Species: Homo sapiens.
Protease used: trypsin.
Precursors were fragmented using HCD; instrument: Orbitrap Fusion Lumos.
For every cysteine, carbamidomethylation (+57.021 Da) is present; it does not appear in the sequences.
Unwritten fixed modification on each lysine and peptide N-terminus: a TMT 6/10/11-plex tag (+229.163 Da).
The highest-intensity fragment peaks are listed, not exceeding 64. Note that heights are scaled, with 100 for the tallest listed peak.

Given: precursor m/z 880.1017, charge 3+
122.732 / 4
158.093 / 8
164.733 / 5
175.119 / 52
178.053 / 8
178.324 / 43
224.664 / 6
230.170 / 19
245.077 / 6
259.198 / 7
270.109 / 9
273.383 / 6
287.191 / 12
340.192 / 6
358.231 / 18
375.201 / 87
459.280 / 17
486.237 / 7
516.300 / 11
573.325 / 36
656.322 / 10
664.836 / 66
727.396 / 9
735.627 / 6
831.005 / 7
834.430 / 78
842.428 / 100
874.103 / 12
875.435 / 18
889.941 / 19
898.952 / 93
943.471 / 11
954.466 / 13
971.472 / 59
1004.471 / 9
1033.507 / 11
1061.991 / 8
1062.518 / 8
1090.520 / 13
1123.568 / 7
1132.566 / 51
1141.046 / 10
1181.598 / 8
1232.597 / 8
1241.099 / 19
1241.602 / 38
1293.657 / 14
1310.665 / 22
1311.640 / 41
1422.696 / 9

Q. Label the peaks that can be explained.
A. b8 (842.428), y16++ (898.952), y3 (375.201), y15++ (834.430), y12++ (664.836), b9 (971.472), y1 (175.119), b21++ (1132.566), y12-NH3 (1311.640), b5 (573.325), b12 (1310.665), y16-H2O++ (889.941), cleaved tag (230.170), y8 (875.435), b2 (358.231), b3 (459.280), y21++ (1090.520), precursor-H2O+++ (874.103), b1 (287.191), y19++ (1033.507), a9 (943.471), b4 (516.300), y12-NH3++ (656.322), y22++ (1141.046), internal PGD (270.109), y9 (1004.471), b7 (727.396), y1-NH3 (158.093), y20++ (1061.991), b23++ (1232.597), b11 (1181.598), b21-H2O++ (1123.568), a1 (259.198), internal DE (245.077)

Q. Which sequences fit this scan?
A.
- GATGGPGDEPLEPAREQGSLDAER: 99%